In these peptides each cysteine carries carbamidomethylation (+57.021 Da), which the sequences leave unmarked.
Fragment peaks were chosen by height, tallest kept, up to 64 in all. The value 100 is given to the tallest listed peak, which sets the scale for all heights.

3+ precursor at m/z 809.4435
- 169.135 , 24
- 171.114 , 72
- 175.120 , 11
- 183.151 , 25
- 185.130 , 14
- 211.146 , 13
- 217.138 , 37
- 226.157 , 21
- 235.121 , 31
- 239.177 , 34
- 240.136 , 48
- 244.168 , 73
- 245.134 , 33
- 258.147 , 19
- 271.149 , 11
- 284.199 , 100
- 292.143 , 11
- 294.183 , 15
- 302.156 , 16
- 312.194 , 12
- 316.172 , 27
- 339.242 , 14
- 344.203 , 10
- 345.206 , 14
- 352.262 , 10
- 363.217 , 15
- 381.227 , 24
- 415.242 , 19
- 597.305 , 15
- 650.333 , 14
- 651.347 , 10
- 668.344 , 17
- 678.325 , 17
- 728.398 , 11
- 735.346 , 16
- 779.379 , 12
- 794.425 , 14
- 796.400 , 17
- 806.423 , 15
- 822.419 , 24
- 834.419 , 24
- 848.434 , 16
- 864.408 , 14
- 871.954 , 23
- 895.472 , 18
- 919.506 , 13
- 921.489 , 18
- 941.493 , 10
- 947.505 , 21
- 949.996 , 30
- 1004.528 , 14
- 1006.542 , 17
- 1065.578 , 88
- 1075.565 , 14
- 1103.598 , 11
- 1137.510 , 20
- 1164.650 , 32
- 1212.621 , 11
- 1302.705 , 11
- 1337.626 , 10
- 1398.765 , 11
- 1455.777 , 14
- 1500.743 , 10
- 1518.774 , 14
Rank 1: VALMLGVGTEGPHVGLVQASEHPK (prob. 0.99)
Precursor error: +12.3 ppm; Explained intensity: 65%; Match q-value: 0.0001; Protein: Cochlin (Coch, A0ABK0LJ20); Precursor neutral mass: 2425.309 Da; Residues whose order the peaks leave open: V1-A2, G8-E10, P12-H13, G15-L16, S20-E21, P23-K24
Peak annotations: 244.168 y2 +PK, 381.227 y3 +H, 597.305 y5 +SE, 668.344 y6 +A, 796.400 y7 +Q, 895.472 y8 +V, 1065.578 y10 +GL, 1164.650 y11 +V, 1398.765 y13 +PH, 1455.777 y14 +G, 728.398 y14 2+, 871.954 y17 2+ +GTE, 921.489 y18 2+ +V, 949.996 y19 2+ +G, 1006.542 y20 2+ +L, 171.114 b2 +VA, 284.199 b3 +L, 415.242 b4 +M, 226.157 y2-H2O, 363.217 y3-H2O, 650.333 y6-H2O, 779.379 y7-NH3, 941.493 y19-NH3 2+, 185.130 internal AL, 217.138 internal LM-CO, 235.121 internal PH, 240.136 internal VGT-H2O, 245.134 internal LM, 258.147 internal VGT, 292.143 internal GPH, 302.156 internal MLG, 316.172 internal ALM

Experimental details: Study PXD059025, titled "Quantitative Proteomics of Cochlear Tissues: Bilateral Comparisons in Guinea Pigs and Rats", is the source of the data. Species in the dataset: Rattus norvegicus and Cavia porcellus. Sample conditions: run type: fraction series; material: cochlea (whole tissue); health: healthy; extract: SDS-PAGE in-gel trypsin digest; fraction: gel slice 4. For digestion, trypsin was used. These are HCD spectra acquired on Q Exactive.